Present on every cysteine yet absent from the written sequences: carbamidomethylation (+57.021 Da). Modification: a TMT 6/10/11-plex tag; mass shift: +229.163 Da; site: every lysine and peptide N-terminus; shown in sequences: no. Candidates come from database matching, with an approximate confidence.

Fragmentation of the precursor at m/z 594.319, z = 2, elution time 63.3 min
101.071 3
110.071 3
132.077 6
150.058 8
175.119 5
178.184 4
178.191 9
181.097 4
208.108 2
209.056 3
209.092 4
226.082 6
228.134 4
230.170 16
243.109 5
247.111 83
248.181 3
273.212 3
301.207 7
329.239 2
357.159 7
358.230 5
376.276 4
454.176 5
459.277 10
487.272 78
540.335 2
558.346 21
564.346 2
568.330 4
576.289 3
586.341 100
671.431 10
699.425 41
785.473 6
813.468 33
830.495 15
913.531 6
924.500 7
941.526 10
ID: AGEVINQPM
Assignment confidence: secure
Elemental formula: C48[13C]4H87N12[15N]O16S
Theoretical neutral mass: 1186.6219 Da
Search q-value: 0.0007
Observed mass: 1186.623 Da
Termini: one end was not made by the enzyme
Order not fixed by the main ion series: none
Peaks accounted for: 150.06 (y1 +M) | 247.11 (y2 +P) | 301.21 (b1 +A) | 358.23 (b2 +G) | 487.27 (b3 +E) | 586.34 (b4 +V) | 699.43 (b5 +I) | 813.47 (b6 +N) | 941.53 (b7 +Q) | 357.16 (y3-H2O) | 568.33 (b4-H2O) | 924.50 (b7-NH3) | 273.21 (a1) | 459.28 (a3) | 558.35 (a4) | 671.43 (a5) | 785.47 (a6) | 913.53 (a7) | 228.13 (IN internal) | 243.11 (NQ internal) | 101.07 (imm. Q) | 230.17 (cleaved tag)

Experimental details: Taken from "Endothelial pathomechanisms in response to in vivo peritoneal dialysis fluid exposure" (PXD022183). Species of origin: Homo sapiens. Proteolysis was carried out with trypsin. Which instrument and fragmentation? Q Exactive and HCD.